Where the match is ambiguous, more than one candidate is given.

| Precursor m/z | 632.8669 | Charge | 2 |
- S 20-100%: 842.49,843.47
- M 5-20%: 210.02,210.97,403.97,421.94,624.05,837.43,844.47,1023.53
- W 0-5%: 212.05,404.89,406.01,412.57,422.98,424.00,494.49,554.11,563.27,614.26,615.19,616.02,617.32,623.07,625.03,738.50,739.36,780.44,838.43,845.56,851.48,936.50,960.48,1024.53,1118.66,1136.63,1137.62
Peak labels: precursor-H2O 2+ = 624.05; y8 = 837.43; y8 iso1 = 838.43; y9 = 936.50; y10 = 1023.53; y10 iso1 = 1024.53; y11 = 1136.63; y11 iso1 = 1137.62
Peptide call: KLSVGYQALSAK
Estimated probability: 90%
Also possible: none
Precursor error: +0.4 ppm
Explained intensity: 14%
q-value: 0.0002
Source protein: Actin-related protein (CHLRE_06g249200v5, A0A2K3DLT7)
Position in protein: 68-79
Order not fixed by the main ion series: G5-K12

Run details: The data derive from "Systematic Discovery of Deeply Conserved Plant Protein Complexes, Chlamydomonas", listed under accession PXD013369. Sample source (organism): Chlamydomonas reinhardtii. Conditions of this sample: run type: fraction series; strain: UTEX 2337 (cell wall-less); material: whole cells; extract: nuclear extract (CelLytic PN kit); method: size exclusion fractionation (BioSep-SEC-s4000), Orbitrap Fusion; fraction: 14. The protease here was trypsin. Fragments were measured at unit resolution, so match them within 0.5 m/z.